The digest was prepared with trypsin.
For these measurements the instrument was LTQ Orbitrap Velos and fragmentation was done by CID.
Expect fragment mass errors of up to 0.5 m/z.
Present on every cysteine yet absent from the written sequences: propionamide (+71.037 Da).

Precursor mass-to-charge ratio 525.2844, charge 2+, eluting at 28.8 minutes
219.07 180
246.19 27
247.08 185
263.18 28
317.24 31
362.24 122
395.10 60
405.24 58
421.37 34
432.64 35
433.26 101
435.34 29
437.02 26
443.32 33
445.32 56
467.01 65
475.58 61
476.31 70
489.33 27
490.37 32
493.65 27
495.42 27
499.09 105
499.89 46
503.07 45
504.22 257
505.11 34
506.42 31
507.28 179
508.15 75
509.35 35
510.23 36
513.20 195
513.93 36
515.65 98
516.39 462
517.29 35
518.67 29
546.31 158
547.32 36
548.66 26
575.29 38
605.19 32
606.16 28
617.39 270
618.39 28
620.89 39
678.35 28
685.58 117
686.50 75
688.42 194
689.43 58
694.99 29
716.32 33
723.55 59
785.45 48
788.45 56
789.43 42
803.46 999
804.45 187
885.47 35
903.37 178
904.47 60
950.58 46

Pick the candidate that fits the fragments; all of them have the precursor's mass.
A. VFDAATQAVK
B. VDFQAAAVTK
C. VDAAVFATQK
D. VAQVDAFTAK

A fits best. Series b and y, matched ions: 15 for A, 7 for B, 3 for C and 4 for D.

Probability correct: 0.99
Peak annotations: 219.07: a2, 246.19: y2, 247.08: b2, 317.24: y3, 362.24: b3, 405.24: a4, 433.26: b4, 445.32: y4, 504.22: b5, 505.11: b5 isotope, 516.39: precursor-H2O++, 546.31: y5, 547.32: y5 isotope, 617.39: y6, 618.39: y6 isotope, 688.42: y7, 689.43: y7 isotope, 716.32: b7-NH3, 785.45: y8-H2O, 803.46: y8, 804.45: b8, 885.47: b9-H2O, 903.37: b9, 904.47: b9 isotope, 950.58: y9